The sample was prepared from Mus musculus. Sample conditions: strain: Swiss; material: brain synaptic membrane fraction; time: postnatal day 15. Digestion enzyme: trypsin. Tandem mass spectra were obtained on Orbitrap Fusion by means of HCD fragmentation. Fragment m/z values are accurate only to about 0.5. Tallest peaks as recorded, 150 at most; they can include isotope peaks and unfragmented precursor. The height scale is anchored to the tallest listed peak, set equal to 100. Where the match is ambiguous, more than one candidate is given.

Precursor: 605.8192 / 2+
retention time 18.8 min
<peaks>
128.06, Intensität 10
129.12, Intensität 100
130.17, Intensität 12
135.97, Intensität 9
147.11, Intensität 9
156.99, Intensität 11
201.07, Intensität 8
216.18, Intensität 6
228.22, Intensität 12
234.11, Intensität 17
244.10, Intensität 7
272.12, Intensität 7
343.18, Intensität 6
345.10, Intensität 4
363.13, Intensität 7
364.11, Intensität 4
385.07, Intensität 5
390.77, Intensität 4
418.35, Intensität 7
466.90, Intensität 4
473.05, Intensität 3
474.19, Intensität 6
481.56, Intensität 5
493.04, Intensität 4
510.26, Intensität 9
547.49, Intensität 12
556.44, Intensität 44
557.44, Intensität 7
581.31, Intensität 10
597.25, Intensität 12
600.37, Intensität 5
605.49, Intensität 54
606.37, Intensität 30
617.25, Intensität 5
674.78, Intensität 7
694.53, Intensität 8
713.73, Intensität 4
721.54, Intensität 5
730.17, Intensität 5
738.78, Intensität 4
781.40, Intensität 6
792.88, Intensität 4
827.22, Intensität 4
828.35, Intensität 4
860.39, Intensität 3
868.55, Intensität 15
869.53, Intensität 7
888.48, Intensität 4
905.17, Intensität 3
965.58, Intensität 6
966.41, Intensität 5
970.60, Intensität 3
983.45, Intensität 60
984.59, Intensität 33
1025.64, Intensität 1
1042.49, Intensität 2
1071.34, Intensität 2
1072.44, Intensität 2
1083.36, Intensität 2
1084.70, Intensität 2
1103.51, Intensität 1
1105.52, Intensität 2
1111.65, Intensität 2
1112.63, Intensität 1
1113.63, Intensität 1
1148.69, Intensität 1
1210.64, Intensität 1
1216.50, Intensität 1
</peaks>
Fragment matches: y1-H2O (129.12), y1 (147.11), y2-H2O (216.18), b2 (228.22), y2 (234.11), b3 (343.18), y3-H2O (345.10), y3 (363.13), y4 (510.26), y10-H2O++ (547.49), y10++ (556.44), y5 (581.31), y7 (781.40), y8 (868.55), y8 iso1 (869.53), y9-H2O (965.58), y9 (983.45), y9 iso1 (984.59), y10 (1111.65), y10 iso1 (1112.63)
Sequence: VKDSSLAFESK
Confidence in the match: 0.99
Elemental formula: C53H87N13O19 | Theoretical neutral mass: 1209.6241 Da | Cleavages seen: 9 of 10 | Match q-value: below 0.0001 | Protein's organism: Mus musculus